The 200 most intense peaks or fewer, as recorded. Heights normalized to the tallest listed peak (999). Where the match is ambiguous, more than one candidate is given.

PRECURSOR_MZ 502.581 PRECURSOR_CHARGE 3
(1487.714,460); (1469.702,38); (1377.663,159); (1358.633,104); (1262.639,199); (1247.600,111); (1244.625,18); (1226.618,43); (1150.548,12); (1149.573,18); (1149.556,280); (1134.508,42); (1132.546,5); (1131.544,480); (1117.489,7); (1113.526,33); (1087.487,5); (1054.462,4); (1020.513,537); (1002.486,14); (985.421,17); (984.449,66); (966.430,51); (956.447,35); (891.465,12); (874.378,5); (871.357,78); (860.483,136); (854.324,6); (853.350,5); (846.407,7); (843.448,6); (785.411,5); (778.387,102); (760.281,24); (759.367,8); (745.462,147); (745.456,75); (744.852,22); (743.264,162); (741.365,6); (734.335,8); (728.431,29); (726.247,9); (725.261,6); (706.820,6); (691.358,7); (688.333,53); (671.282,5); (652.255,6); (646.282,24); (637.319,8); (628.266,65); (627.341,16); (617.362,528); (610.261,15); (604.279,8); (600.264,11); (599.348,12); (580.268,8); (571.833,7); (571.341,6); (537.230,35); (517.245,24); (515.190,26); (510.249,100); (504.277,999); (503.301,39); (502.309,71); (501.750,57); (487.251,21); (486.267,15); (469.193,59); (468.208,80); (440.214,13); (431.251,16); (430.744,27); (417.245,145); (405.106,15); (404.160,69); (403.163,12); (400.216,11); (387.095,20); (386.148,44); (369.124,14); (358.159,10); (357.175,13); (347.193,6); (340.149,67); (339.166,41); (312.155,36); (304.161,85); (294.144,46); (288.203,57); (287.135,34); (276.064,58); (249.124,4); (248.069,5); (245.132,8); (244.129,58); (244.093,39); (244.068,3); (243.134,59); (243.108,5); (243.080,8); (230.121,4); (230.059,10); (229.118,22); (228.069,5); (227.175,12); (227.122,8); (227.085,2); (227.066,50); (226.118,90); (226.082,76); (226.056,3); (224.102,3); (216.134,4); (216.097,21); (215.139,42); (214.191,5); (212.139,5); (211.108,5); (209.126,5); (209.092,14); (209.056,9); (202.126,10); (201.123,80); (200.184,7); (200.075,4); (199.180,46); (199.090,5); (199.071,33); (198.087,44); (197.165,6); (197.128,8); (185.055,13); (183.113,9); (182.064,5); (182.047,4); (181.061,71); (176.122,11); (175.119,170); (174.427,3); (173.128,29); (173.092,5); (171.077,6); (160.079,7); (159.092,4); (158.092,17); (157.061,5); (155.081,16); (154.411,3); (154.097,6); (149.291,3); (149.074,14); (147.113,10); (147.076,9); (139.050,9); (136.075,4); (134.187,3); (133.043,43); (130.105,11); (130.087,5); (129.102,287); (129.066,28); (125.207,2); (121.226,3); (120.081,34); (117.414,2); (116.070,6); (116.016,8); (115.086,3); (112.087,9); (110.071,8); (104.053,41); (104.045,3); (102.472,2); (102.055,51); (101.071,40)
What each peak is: a1 = 101.071, immonium E = 102.055, immonium R-NH3 = 112.087, immonium C(cam) = 133.043, y1-NH3 = 158.092, int IS-CO = 173.128, y1 = 175.119, y1 M+1 = 176.122, int IS-H2O = 183.113, int IS = 201.123, int IS M+1 = 202.126, y3²⁺ = 209.126, int LE-CO = 215.139, a2 = 216.097, b2-H2O = 226.082, b2-NH3 = 227.066, b2-H2O M+1 = 227.085, int DL = 229.118, int DL M+1 = 230.121, int LE = 243.134, b2 = 244.093, y4-NH3²⁺ = 244.129, int C[+57.0215]D-CO = 248.069, int C[+57.0215]D = 276.064, y2-NH3 = 287.135, y2 = 304.161, b3-H2O = 339.166, b3-NH3 = 340.149, b3 = 357.175, int DLE = 358.159, int EC[+57.0215]D-H2O = 387.095, y3-NH3 = 400.216, int LEC[+57.0215] = 403.163, int C[+57.0215]DK = 404.160, int EC[+57.0215]D = 405.106, y3 = 417.245, y7²⁺ = 430.744, b4-H2O = 468.208, b4-NH3 = 469.193, y4-H2O = 486.267, y4-NH3 = 487.251, y4 = 504.277, int C[+57.0215]DKI = 517.245, y5-H2O = 599.348, y5 = 617.362, y6-NH3 = 728.431, b6-H2O = 743.264, y6 = 745.456, y7 = 860.483, b7-H2O = 871.357, b8-H2O = 984.449, b8-NH3 = 985.421, y8 = 1020.513, y9-H2O = 1131.544, y9-H2O M+1 = 1132.546, y9 = 1149.556, y10-H2O = 1244.625, y10 = 1262.639, y11 = 1377.663
Proposed peptide: QDLEC[+57.0215]DKISLER (confidence 0.99)
PTMs: carbamidomethylation on C5
Chemical formula: C61H104N18O24S
Monoisotopic mass: 1504.7192 Da
Backbone bonds with an ion: 11 of 11
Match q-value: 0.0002
Neutral mass: 1504.721 Da
Order not shown by the fragments: none

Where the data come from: Digestion was done with trypsin. Acquired on Orbitrap Fusion Lumos.